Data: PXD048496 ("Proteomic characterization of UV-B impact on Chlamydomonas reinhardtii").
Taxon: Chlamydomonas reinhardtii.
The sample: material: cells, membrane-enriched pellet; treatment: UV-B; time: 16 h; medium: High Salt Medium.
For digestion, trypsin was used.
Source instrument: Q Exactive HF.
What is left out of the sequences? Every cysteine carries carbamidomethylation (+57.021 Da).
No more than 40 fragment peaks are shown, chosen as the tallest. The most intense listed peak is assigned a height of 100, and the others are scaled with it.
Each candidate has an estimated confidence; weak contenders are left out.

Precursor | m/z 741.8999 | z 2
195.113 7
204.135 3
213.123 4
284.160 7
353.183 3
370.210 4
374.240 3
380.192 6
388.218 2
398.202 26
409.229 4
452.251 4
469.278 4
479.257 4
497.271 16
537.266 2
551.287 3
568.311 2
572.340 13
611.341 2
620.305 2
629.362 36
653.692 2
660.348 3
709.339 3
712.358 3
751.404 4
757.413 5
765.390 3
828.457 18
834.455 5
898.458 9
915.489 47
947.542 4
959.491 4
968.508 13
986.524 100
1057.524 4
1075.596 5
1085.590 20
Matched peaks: 204.135 (y2 +GK) | 374.240 (y4 +GL) | 572.340 (y6 +PT) | 629.362 (y7 +G) | 757.413 (y8 +Q) | 828.457 (y9 +A) | 915.489 (y10 +S) | 986.524 (y11 +A) | 1085.590 (y12 +V) | 213.123 (b2 +(ac)-LG) | 284.160 (b3 +A) | 398.202 (b4 +N) | 497.271 (b5 +V) | 568.311 (b6 +A) | 370.210 (y8-H2O++) | 898.458 (y10-NH3) | 968.508 (y11-H2O) | 195.113 (b2-H2O) | 380.192 (b4-H2O) | 479.257 (b5-H2O) | 551.287 (b6-NH3) | 469.278 (a5)
Best candidate: (ac)-LGANVASAQGPTGLGK
Probability: 75%
Also possible: none
Neutral mass: 1481.785 Da